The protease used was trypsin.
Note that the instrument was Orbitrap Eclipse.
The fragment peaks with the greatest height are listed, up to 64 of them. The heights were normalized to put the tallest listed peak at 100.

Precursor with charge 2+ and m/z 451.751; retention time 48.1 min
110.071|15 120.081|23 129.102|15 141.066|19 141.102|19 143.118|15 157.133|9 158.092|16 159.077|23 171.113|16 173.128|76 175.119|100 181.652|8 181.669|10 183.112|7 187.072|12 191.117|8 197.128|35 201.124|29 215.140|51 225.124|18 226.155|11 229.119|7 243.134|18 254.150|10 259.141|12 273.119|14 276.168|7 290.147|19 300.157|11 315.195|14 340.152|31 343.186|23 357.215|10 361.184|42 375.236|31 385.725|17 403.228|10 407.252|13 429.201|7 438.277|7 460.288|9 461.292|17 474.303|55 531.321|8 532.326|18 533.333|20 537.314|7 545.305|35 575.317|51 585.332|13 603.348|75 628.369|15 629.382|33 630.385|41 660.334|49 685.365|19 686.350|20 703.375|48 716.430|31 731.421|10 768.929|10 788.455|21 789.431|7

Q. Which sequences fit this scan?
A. ADLEVVTR, 0.99

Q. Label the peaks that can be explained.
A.
175.119 y(1)
276.168 y(2)
375.236 y(3)
474.303 y(4)
603.348 y(5)
716.430 y(6)
187.072 b(2)
300.157 b(3)
429.201 b(4)
158.092 y(1)-NH3
259.141 y(2)-NH3
585.332 y(5)-H2O
159.077 a(2)